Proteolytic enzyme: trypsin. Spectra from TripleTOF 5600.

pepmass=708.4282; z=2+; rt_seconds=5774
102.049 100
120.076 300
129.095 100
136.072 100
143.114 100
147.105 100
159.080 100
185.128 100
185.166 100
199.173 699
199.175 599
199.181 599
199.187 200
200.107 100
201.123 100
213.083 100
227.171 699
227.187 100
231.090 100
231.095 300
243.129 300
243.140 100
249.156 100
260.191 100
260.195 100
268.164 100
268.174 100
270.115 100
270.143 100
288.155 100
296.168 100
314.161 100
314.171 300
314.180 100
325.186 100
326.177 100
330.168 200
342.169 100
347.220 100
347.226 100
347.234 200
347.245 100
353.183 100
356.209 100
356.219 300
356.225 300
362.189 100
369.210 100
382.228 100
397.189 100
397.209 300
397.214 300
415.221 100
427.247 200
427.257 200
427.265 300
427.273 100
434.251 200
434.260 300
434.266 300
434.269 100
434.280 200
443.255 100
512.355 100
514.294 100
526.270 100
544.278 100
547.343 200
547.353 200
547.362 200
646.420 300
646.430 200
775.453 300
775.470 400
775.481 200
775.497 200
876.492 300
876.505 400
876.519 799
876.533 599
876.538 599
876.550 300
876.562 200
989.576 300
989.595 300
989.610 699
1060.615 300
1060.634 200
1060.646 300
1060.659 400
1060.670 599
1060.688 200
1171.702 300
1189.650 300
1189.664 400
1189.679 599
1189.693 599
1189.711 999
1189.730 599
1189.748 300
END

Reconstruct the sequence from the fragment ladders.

The precursor is at m/z 708.4282, its charge is 2+, and its neutral mass is 1414.842 Da.

y ladder (C-terminus first), start = water + proton (19.018):
y2 260.195: +241.177 = maybe K + L/I; order not shown
y3 347.226: +87.031 = S
y4 434.260: +87.034 = S
y5 547.343: +113.083 = L/I
y6 646.420: +99.077 = V
y7 775.453: +129.033 = E
y8 876.505: +101.052 = T
y9 989.595: +113.090 = L/I
y10 1060.634: +71.039 = A
y11 1189.664: +129.030 = E
From the last y ion up to MH+: 226.19 = maybe L/I + L/I

Reading from the N-terminal end, the b series starts at a proton (1.007):
b(n) 356.219: +355.212 = an open gap
b(n) 427.257: +71.038 = A

The steps fix [226.19 Da]EALTEVLSS[241.177 Da], where a mass stands for residues that they leave open. I and L are not distinguished.

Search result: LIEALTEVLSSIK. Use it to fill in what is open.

226.19 Da is LI, whose residues add up to 226.168.
241.177 Da is IK, whose residues add up to 241.179.
Peptide mass: 1414.828 Da (calculated).

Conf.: 99%
Annotation: y(2) at 260.195, y(3) at 347.226, y(4) at 434.260, y(5) at 547.343, y(6) at 646.420, y(7) at 775.453, y(8) at 876.505, y(9) at 989.595, y(10) at 1060.634, y(11) at 1189.664, b(3) at 356.219, b(4) at 427.257, a(2) at 199.181